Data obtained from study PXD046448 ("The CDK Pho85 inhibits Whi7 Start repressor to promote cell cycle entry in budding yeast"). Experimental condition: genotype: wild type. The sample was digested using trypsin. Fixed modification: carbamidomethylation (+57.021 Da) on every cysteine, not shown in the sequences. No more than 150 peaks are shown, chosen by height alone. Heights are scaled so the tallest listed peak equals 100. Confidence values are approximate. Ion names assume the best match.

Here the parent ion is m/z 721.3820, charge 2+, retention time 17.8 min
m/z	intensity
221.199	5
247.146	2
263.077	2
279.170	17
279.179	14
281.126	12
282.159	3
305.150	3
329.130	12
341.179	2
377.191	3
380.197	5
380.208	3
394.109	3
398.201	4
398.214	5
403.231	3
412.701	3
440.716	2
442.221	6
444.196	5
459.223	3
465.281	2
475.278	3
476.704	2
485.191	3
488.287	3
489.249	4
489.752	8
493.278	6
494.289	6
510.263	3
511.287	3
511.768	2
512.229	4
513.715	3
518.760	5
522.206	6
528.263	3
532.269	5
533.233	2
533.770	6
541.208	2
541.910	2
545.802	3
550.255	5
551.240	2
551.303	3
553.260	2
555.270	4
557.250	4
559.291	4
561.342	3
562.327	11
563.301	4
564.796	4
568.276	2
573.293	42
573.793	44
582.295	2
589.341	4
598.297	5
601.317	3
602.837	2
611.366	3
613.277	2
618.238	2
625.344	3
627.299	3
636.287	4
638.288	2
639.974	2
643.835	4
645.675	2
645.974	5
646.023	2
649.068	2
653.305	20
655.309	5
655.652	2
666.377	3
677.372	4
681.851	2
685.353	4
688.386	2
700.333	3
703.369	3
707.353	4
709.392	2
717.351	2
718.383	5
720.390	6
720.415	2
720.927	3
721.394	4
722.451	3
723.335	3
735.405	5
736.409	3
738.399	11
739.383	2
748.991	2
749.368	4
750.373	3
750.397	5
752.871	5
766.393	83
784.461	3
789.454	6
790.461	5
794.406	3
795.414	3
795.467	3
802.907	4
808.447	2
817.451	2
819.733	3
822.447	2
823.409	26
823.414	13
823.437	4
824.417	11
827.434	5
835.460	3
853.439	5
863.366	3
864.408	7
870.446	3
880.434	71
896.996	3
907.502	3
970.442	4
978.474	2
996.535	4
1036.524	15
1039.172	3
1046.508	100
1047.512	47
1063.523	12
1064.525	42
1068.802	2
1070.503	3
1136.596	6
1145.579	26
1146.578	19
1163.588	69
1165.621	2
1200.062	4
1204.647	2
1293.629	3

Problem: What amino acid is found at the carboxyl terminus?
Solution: Leucine or isoleucine (L/I).

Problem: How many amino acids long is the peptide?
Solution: 14 amino acid residues.

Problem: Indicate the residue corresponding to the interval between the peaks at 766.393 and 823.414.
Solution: A difference of 57.021 is observed; it matches glycine (G), residue mass 57.021.

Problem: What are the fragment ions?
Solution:
internal-VF: 247.146
y2: 279.170
b3: 329.130
internal-GPSV: 341.179
internal-PAPNL: 493.278
b5-H2O: 522.206
y5: 562.327
b6-NH3: 636.287
b6: 653.305
a7: 738.399
b7-NH3: 749.368
b7-NH3 isotope: 750.373
b7: 766.393
y8: 789.454
y8 isotope: 790.461
a8: 795.414
b8: 823.414
b8 isotope: 824.417
b9: 880.434
a11: 1036.524
b11-H2O: 1046.508
b11-H2O isotope: 1047.512
b11: 1064.525
b12-H2O: 1145.579
b12-H2O isotope: 1146.578
b12: 1163.588
b13-NH3: 1293.629

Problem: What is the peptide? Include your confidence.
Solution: CPAPNLLGGPSVFI [high]

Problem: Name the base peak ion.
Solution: m/z 1046.508 is due to b11-H2O, that is, the first 11 residues (CPAPNLLGGPS), charge 1+ after loss of water.